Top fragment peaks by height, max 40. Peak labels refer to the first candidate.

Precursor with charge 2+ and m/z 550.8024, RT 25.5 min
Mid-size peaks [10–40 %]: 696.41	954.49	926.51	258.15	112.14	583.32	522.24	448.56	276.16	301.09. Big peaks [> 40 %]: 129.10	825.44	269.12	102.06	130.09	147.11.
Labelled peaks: 147.11 y1+ +K, 276.16 y2+ +E, 583.32 b5+, 696.41 b6+ +L, 825.44 b7+ +E, 954.49 b8+ +E, 129.10 y1-H2O+, 130.09 y1-NH3+, 258.15 y2-H2O+, 269.12 b2-NH3+, 102.06 a1+
Top hit: ERPISLEEK
Reliability: 98%
Alternatives: none close
Modified residues: none
Theoretical neutral mass: 1099.5873 Da
Error: +2.6 ppm
Share of listed intensity explained: 85%
Cleavages seen: 4 of 8
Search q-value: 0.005
Neutral mass: 1099.590 Da

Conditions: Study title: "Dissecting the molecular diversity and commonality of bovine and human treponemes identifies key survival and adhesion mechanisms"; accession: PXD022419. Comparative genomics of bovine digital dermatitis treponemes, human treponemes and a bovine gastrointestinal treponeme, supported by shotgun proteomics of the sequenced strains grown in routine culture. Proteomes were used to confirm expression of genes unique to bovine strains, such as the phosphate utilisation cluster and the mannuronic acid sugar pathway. The protease used was trypsin. MS used: Q Exactive.